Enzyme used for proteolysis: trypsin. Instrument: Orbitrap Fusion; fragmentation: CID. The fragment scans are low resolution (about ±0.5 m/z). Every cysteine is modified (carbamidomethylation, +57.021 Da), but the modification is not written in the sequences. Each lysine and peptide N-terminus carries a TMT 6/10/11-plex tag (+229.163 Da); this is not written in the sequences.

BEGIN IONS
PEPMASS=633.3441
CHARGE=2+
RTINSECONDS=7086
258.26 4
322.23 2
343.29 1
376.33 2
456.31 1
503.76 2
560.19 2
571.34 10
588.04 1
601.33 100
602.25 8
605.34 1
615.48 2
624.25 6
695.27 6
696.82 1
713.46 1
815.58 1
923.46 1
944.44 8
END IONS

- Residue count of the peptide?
  Length: 8 residues.

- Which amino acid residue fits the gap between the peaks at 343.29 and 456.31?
  That is a gap of 113.02, so it matches leucine or isoleucine (L/I) (residue mass 113.08).

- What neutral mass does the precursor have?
  Multiplying (m/z − 1.00728) by 2 gives a neutral mass of 1264.674 Da.

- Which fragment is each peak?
  322.23 y2 +M[Oxidation]R, 695.27 y5 +MLE, 343.29 b1 +L, 456.31 b2 +I, 571.34 b3 +D, 815.58 b5 +ML, 944.44 b6 +E, 624.25 precursor-H2O++

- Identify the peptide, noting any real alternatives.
  LIDMLEM[Oxidation]R
Posterior probability: 0.99

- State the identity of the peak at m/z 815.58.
  That's b5 at m/z 815.58, in other words the first 5 residues (LIDML), charge 1+.

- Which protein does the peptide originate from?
  RNA helicase (PAPYR_3459, A0ABQ8UQV3), residues 299 to 306.